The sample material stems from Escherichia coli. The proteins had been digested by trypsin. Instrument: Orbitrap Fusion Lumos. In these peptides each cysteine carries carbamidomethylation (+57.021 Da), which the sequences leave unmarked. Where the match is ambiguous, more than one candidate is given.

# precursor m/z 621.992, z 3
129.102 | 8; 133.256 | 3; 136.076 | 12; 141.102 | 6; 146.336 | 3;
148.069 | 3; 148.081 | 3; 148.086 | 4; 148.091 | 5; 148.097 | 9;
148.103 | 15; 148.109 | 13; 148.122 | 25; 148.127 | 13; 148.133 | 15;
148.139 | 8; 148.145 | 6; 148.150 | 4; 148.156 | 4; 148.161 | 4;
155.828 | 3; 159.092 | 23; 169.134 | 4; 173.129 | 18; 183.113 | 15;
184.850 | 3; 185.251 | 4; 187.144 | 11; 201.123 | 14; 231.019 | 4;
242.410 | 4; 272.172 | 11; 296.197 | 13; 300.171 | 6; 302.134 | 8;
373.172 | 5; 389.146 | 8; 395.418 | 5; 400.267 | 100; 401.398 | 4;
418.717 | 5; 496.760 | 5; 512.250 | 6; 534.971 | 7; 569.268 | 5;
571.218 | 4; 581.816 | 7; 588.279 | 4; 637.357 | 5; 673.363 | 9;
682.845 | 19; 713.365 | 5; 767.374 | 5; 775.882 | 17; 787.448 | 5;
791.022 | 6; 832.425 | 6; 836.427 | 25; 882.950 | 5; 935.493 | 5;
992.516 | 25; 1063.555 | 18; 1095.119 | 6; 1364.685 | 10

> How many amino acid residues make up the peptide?
A total of 17 residues.

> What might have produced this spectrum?
VTIWSDVAGVYSADPRK
Confidence: almost certain, 99%

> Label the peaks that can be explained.
129.102: y1-H2O, 136.076: imm(Y), 159.092: imm(W), 173.129: a2, 183.113: b2-H2O, 201.123: b2, 296.197: b3-H2O, 300.171: int. IW, 302.134: int. SDV, 373.172: int. SDVA, 389.146: int. WSD, 400.267: y3, 418.717: y7++, 496.760: y9++, 581.816: y11++, 673.363: y6, 682.845: y13++, 767.374: y14-NH3++, 775.882: y14++, 832.425: y15++, 836.427: y7, 882.950: y16++, 935.493: y8, 992.516: y9, 1063.555: y10, 1364.685: y13